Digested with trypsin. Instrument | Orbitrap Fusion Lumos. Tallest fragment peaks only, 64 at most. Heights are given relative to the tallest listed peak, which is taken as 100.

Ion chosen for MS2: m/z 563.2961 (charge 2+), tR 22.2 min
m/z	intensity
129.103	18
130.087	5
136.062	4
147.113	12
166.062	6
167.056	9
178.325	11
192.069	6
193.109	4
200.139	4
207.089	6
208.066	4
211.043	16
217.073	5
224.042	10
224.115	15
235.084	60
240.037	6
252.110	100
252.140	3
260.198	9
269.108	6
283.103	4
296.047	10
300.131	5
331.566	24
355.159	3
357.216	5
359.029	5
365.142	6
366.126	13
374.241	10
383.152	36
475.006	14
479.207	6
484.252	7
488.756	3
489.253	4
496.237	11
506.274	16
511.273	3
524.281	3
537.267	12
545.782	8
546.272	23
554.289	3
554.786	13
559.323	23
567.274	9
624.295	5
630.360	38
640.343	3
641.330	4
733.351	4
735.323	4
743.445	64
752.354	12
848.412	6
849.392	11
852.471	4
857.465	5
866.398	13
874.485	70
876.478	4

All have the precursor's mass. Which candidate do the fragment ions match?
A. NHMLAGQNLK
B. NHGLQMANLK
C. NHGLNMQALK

Selected: A, NHMLAGQNLK. The b and y ions that match come to 15 for A, 8 for B and 6 for C.

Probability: 0.99
Assignments: 129.103 = y1-H2O; 130.087 = y1-NH3; 147.113 = y1; 224.115 = a2; 235.084 = b2-NH3; 252.110 = b2; 260.198 = y2; 269.108 = int HM; 300.131 = int GQN; 355.159 = a3; 357.216 = y3-NH3; 365.142 = b3-H2O; 366.126 = b3-NH3; 374.241 = y3; 383.152 = b3; 479.207 = b4-NH3; 496.237 = b4; 506.274 = y9 2+; 554.289 = precursor-H2O 2+; 554.786 = precursor-NH3 2+; 559.323 = y5; 567.274 = b5; 624.295 = b6; 630.360 = y6; 735.323 = b7-NH3; 743.445 = y7; 752.354 = b7; 857.465 = y8-NH3; 866.398 = b8; 874.485 = y8